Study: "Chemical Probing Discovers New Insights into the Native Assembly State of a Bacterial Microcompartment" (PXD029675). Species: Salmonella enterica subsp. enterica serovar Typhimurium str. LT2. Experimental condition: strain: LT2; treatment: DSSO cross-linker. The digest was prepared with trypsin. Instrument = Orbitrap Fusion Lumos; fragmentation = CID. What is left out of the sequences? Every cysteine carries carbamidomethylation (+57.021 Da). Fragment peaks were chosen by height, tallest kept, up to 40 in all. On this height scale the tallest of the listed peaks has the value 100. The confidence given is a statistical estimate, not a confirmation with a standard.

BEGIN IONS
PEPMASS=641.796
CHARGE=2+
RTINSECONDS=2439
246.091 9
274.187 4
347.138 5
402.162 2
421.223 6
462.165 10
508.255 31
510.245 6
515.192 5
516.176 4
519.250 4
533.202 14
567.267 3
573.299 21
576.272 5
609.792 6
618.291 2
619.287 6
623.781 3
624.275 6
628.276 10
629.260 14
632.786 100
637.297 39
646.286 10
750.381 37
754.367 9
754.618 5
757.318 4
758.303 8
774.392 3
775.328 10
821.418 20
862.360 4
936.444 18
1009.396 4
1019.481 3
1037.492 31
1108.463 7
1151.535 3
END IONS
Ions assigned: 274.187 y2, 421.223 y3, 508.255 y4, 637.297 y5, 750.381 y6, 821.418 y7, 936.444 y8, 1037.492 y9, 519.250 y9++, 1151.535 y10, 576.272 y10++, 246.091 b2, 347.138 b3, 462.165 b4, 533.202 b5, 646.286 b6, 775.328 b7, 862.360 b8, 1009.396 b9, 1108.463 b10, 573.299 y5-CH4SO, 619.287 y5-H2O, 1019.481 y9-H2O, 510.245 y9-H2O++, 567.267 y10-H2O++, 515.192 b5-H2O, 516.176 b5-NH3, 628.276 b6-H2O, 629.260 b6-NH3, 757.318 b7-H2O, 758.303 b7-NH3, 618.291 a6, 609.792 p-CH4SO++, 632.786 p-H2O++, 402.162 NTDA internal
Match: MNTDAIESM[Oxidation]VR
Reliability: 0.90
Other contenders: -
Modified residues: oxidation on M9
Elemental formula: C50H87N15O20S2
Theoretical neutral mass: 1281.5693 Da
Bond coverage: 10 of 10
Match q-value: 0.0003
Observed mass: 1281.577 Da